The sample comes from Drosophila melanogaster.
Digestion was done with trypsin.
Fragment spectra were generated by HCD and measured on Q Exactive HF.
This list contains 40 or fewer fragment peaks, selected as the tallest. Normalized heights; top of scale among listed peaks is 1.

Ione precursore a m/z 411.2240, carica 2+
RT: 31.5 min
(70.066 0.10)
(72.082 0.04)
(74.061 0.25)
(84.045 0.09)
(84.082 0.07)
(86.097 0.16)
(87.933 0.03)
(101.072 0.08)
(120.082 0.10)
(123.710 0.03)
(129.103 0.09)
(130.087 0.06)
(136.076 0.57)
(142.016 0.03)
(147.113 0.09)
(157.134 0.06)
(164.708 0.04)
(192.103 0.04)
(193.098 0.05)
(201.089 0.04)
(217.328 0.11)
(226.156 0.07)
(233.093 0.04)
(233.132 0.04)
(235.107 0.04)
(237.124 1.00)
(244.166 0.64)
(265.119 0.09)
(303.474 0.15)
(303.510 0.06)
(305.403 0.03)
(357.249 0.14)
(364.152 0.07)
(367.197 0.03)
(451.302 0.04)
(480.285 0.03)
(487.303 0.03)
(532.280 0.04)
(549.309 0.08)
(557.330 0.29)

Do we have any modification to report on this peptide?
No, there is none to report.

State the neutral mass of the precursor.
820.433 Da, obtained as 2 × (m/z − 1.00728).

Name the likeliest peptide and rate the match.
TYAELPK, probability 0.95

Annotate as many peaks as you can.
mz,ion
237.12,a2
244.17,y2
136.08,Imm-Y
557.33,y5
74.06,a1
86.10,Imm-L/I
357.25,y3
70.07,Imm-P
84.05,Imm-E-H2O
147.11,y1
265.12,b2
129.10,y1-H2O
226.16,y2-H2O
84.08,Imm-K-NH3
364.15,YAE internal
130.09,y1-NH3
201.09,AE internal
235.11,YA internal

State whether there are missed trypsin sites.
None present.

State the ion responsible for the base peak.
That peak, m/z 237.124, is a2: the first 2 residues (TY), charge 1+, minus CO.